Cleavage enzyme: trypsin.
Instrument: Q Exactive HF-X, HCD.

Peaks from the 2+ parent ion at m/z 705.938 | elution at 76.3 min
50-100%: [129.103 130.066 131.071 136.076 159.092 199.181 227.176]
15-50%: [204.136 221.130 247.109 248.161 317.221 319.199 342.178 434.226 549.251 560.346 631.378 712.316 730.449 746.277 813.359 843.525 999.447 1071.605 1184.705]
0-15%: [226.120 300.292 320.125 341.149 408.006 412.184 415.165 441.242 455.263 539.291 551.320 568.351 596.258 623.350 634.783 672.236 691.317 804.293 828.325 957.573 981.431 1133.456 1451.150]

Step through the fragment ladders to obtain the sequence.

The precursor m/z of 705.938 at charge 2+ translates to a neutral mass of 1409.861 Da.

y series (read from the C-terminus; start 19.018, water plus a proton):
y2 204.136: +185.118 = a gap that may be G + K (this step gives no order)
y3 317.221: +113.085 = L/I
y(n) 560.346: +243.125 = a gap that may be D + K, or R + S (this step gives no order)
y(n) 631.378: +71.032 = A
y(n) 730.449: +99.071 = V
y(n) 843.525: +113.076 = L/I
y(n) 957.573: +114.048 = N
y(n) 1071.605: +114.032 = N
y(n) 1184.705: +113.100 = L/I
Gap between the last y ion and the whole peptide (MH+): 226.16 = maybe L/I + L/I

Starting from a proton (1.007), the b series reads from the N-terminus:
b2 227.176: +226.169 = maybe L/I + L/I
b(n) 568.351: +341.175 = a gap, left open

That gives [226.169]LNNLVA[243.125]L[185.118]; these steps do not settle the rest. L stands for leucine or isoleucine, which have the same mass.

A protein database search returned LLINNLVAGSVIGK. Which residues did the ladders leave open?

226.169 Da is LL, whose residues add up to 226.168.
243.125 Da is GSV, whose residues add up to 243.122.
185.118 Da is GK, whose residues add up to 185.116.
The whole peptide comes to 1409.861 Da, against 1409.861 measured.

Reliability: 0.99
Fragment annotation: 204.136 [y(2)+] | 317.221 [y(3)+] | 560.346 [y(6)+] | 631.378 [y(7)+] | 730.449 [y(8)+] | 843.525 [y(9)+] | 957.573 [y(10)+] | 1071.605 [y(11)+] | 1184.705 [y(12)+] | 227.176 [b(2)+] | 568.351 [b(5)+] | 129.103 [y(1)-H2O+] | 551.320 [b(5)-NH3+] | 199.181 [a(2)+] | 342.178 [int. INN] | 455.263 [int. LINN]